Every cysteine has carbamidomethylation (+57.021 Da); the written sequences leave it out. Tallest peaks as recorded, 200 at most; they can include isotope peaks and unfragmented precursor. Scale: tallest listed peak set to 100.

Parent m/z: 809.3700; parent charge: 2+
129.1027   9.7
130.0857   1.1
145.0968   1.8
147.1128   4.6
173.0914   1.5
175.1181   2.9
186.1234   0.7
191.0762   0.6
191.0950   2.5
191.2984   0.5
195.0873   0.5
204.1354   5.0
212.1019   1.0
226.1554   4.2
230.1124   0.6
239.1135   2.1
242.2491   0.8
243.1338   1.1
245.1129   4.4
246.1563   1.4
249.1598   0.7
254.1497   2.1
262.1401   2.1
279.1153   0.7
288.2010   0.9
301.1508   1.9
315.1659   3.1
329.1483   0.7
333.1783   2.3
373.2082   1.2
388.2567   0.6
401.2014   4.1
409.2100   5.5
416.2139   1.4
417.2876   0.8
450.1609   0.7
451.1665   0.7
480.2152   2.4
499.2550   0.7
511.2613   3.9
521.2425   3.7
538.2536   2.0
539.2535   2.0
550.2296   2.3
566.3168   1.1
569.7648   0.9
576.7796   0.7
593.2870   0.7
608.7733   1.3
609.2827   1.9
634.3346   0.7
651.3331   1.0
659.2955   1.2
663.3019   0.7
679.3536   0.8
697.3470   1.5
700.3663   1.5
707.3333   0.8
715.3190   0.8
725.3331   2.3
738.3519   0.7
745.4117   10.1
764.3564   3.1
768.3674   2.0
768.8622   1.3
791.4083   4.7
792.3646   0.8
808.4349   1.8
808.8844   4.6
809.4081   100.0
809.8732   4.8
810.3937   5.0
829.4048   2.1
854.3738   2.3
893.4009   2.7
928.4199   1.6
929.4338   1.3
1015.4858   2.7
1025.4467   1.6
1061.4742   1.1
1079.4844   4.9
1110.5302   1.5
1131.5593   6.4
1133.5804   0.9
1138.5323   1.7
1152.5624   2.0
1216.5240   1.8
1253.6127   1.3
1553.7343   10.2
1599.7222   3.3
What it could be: {"TAQTHWEGNLM[Oxidation]EGK": "confident"}
Monoisotopic mass: 1616.7253 Da; Explained intensity: 26%; Bonds covered: 12 of 13; Organism: Streptomyces rimosus; Precursor neutral mass: 1616.725 Da
Peak annotations:
129.1027  y1-H2O
130.0857  y1-NH3
145.0968  a2
147.1128  y1
173.0914  b2
186.1234  y2-H2O
204.1354  y2
301.1508  b3
315.1659  y3-H2O
333.1783  y3
416.2139  y4-CH4SO
480.2152  y4
511.2613  a5
521.2425  b5-H2O
539.2535  b5
569.7648  b10²⁺
593.2870  y5
608.7733  y10²⁺
659.2955  y11²⁺
707.3333  y6
725.3331  b6
764.3564  y7
829.4048  y8-CH4SO
854.3738  b7
893.4009  y8
1015.4858  y9-CH4SO
1025.4467  b9
1061.4742  y9-H2O
1079.4844  y9
1110.5302  a10
1138.5323  b10
1216.5240  y10

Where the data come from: The biological source of the sample is Streptomyces rimosus subsp. rimosus. Sample conditions: material: cells. Protein cleavage by trypsin. Which instrument? Q Exactive HF. Charge deconvolution was applied to those fragments whose charge was readable.